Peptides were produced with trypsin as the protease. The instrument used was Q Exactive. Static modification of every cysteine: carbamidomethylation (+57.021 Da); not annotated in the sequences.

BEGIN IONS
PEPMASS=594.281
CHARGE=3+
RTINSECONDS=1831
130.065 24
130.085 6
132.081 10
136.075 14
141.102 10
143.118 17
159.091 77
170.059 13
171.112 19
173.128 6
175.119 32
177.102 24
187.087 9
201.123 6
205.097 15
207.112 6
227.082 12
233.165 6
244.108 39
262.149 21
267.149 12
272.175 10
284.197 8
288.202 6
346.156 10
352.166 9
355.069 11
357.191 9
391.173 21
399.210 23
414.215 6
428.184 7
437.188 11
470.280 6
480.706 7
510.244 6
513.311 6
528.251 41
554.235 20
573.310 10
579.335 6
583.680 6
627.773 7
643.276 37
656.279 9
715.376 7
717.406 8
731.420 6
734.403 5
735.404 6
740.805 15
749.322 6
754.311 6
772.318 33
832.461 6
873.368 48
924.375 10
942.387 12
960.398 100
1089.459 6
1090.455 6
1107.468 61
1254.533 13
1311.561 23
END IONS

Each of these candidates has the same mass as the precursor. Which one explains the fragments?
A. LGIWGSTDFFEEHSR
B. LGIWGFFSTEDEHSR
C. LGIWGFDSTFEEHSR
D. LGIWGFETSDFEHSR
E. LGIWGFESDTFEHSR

Choice B (LGIWGFFSTEDEHSR). Count the b and y ions that match: 13 for A, 20 for B, 14 for C, 14 for D and 14 for E.

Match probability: 99%
Fragment ions: 960.398 y8, 159.091 Imm-W, 1107.468 y9, 873.368 y7, 528.251 y4, 244.108 internal WG, 643.276 y5, 772.318 y6, 175.119 y1, 177.102 internal GF-CO, 399.210 y3, 1311.561 y11, 262.149 y2, 391.173 internal WGF, 554.235 y9^2, 171.112 b2, 143.118 a2, 205.097 internal GF, 740.805 y12-NH3^2, 1254.533 y10, 942.387 y8-H2O, 437.188 y7^2, 656.279 y11^2, 352.166 internal GFF, 357.191 internal GIW, 284.197 b3, 480.706 y8^2, 627.773 y10^2, 428.184 y7-H2O^2, 510.244 y4-H2O, 1090.455 y9-NH3, 749.322 y12^2, 754.311 y6-H2O, 414.215 internal GIWG, 1089.459 y9-H2O, 470.280 b4